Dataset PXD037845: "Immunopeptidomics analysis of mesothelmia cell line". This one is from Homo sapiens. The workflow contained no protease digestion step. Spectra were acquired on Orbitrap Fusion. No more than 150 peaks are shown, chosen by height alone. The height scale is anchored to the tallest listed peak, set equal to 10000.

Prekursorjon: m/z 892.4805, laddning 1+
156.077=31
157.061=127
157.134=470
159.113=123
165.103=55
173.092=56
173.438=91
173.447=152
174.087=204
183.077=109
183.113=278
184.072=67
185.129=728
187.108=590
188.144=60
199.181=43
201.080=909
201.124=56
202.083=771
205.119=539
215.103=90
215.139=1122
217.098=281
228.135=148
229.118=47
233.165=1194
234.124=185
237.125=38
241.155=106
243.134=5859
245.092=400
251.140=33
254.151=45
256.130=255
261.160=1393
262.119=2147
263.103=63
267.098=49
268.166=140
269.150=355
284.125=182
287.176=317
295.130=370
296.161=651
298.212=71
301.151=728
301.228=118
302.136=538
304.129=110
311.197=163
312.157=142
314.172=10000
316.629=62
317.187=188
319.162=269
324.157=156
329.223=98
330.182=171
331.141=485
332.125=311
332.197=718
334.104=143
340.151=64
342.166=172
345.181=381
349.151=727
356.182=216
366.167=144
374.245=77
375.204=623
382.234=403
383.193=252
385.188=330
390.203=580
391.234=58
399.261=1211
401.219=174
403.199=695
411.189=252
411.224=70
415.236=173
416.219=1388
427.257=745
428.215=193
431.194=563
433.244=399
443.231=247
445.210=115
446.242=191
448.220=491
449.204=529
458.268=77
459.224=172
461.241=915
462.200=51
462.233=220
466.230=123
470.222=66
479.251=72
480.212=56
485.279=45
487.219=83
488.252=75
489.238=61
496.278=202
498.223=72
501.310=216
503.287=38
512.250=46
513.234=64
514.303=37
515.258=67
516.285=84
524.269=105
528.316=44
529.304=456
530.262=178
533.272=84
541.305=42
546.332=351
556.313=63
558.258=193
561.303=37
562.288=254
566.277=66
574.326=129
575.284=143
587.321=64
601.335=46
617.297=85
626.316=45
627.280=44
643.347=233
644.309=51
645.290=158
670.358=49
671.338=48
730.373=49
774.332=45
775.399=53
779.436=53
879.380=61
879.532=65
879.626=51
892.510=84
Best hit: LEALFNSV [99%]
Chemical formula: C41H65N9O13; Theoretical neutral mass: 891.4702 Da; Mass error: +3.4 ppm; Backbone bonds with an ion: 6 of 7; Species: Homo sapiens; Observed mass: 891.473 Da; Residues the ladder does not order: L1-E2
Fragment assignments:
m/z 157.134: AL-CO internal
m/z 174.087: NS-CO internal
m/z 184.072: NS-H2O internal
m/z 185.129: AL internal
m/z 187.108: y2-H2O+
m/z 202.083: NS internal
m/z 205.119: y2+
m/z 215.139: a2+
m/z 233.165: LF-CO internal
m/z 234.124: FN-CO internal
m/z 243.134: b2+
m/z 261.160: LF internal
m/z 262.119: FN internal
m/z 301.151: y3-H2O+
m/z 314.172: b3+
m/z 319.162: y3+
m/z 331.141: FNS-H2O internal
m/z 332.197: ALF internal
m/z 349.151: FNS internal
m/z 375.204: LFN internal
m/z 399.261: a4+
m/z 427.257: b4+
m/z 446.242: ALFN internal
m/z 448.220: y4-H2O+
m/z 449.204: y4-NH3+
m/z 461.241: EALF internal
m/z 462.233: LFNS internal
m/z 466.230: y4+
m/z 546.332: a5+
m/z 556.313: b5-H2O+
m/z 561.303: y5-H2O+
m/z 562.288: y5-NH3+
m/z 574.326: b5+
m/z 670.358: b6-H2O+
m/z 671.338: b6-NH3+
m/z 775.399: b7+